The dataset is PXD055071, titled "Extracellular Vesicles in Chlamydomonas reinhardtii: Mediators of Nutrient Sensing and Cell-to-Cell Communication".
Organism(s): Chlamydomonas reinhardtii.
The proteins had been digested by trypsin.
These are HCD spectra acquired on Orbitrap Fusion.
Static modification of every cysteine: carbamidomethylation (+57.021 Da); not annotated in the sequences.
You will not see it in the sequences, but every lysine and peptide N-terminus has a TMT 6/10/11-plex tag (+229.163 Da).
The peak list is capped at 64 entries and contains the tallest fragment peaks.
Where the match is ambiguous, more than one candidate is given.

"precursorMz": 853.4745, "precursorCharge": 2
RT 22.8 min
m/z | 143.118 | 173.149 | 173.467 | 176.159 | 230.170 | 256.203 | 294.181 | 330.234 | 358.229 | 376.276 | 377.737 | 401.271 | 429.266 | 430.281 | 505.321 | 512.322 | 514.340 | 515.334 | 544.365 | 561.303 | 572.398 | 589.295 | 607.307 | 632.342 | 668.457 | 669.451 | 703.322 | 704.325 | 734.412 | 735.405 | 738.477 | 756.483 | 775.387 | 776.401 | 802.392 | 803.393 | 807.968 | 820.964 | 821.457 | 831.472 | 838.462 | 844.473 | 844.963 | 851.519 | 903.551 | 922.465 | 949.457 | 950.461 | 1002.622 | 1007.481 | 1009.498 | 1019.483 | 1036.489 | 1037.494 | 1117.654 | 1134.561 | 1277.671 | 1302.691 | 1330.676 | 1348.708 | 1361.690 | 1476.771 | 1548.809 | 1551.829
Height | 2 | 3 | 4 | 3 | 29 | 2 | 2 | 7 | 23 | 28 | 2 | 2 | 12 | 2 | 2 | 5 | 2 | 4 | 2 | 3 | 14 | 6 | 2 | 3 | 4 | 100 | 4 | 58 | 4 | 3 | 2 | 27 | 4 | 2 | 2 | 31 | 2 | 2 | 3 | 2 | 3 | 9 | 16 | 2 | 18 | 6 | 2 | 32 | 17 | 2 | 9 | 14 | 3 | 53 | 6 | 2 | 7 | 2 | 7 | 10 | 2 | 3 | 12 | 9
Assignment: QACDVFSPPVK (prob. 99%)
Calculated mass: 1704.9275 Da; Precursor mass error: +4.1 ppm; Bond coverage: 9 of 10; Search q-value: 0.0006; Protein match: Pherophorin domain-containing protein (CHLRE_17g717850v5, A0A2K3CQ34); Precursor neutral mass: 1704.934 Da; Termini: one end was not made by the enzyme; Stretches of unproven order: P9-V10
What each peak is: y1 at 376.276; y3 at 572.398; y4 at 669.451; y5 at 756.483; y6 at 903.551; y7 at 1002.622; y8 at 1117.654; y9 at 1277.671; y10 at 1348.708; b1 at 358.229; b2 at 429.266; b3 at 589.295; b4 at 704.325; b5 at 803.393; b6 at 950.461; b7 at 1037.494; b10 at 1330.676; y5-H2O at 738.477; b7-H2O at 1019.483; a1 at 330.234; a2 at 401.271; a3 at 561.303; a6 at 922.465; a7 at 1009.498; precursor-H2O²⁺ at 844.473; precursor-NH3²⁺ at 844.963; int. PPV at 294.181; cleaved tag at 230.170